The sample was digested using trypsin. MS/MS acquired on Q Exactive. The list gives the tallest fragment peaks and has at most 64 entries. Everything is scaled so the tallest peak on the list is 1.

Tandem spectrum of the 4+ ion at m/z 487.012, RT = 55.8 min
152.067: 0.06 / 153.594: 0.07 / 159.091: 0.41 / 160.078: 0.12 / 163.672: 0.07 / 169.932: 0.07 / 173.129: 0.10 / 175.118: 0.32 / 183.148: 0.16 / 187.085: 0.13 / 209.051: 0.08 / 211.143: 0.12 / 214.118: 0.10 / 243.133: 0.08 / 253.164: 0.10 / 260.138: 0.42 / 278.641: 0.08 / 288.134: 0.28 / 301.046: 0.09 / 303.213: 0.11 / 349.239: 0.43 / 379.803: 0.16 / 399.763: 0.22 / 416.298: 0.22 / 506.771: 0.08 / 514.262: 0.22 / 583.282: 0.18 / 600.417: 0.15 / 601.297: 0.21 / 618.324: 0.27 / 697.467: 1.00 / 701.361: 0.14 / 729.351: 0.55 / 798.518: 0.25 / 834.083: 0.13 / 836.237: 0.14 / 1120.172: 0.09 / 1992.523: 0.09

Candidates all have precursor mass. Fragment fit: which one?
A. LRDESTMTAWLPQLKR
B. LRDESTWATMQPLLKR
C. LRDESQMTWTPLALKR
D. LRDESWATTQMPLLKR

(C)

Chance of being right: 99%
Peaks accounted for: imm(W) at 159.091 | y1 at 175.118 | int PL-28 at 183.148 | int PL at 211.143 | b2-17 at 253.164 | int TW-28 at 260.138 | int TW at 288.134 | y2 at 303.213 | y6^2+ at 349.239 | y7^2+ at 399.763 | y3 at 416.298 | b4 at 514.262 | b5-18 at 583.282 | y5 at 600.417 | b5 at 601.297 | y6 at 697.467 | a6 at 701.361 | b6 at 729.351 | y7 at 798.518